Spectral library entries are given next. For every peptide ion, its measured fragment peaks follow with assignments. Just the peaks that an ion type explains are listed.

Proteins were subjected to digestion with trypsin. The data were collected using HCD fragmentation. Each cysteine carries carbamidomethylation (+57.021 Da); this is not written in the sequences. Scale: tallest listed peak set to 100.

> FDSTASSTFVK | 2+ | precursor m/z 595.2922
84.0815 5 Imm-K-17
120.0812 100 Imm-F
129.1026 6 y1-18
130.0864 6 y1-17
147.1129 11 y1
171.0768 5 int. ST-18
189.0872 2 int. ST
235.1080 27 a2
246.1811 6 y2
263.1029 23 b2
332.1222 3 b3-18
393.2515 6 y3
494.2990 4 y4
581.3344 4 y5
668.3615 13 y6
739.3997 13 y7
840.4503 7 y8
927.4786 15 y9
1024.4922 3 y10-18
1042.5094 6 y10
Probability correct: 0.99

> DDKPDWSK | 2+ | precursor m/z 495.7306
70.0660 53 Imm-P
84.0815 41 Imm-K-17
88.0399 5 a1
129.1026 100 y1-18
130.0865 13 y1-17
147.1130 18 y1
159.0918 10 Imm-W
203.0663 5 a2
216.1344 4 y2-18
234.1449 11 y2
372.1902 4 y6-17^2+
380.7031 7 y6^2+
399.1686 8 int. PDW
420.2248 15 y3
438.2171 7 y7^2+
486.1983 6 int. PDWS
535.2531 4 y4
614.2924 4 y5-18
632.3045 46 y5
760.3964 3 y6
Probability correct: 0.99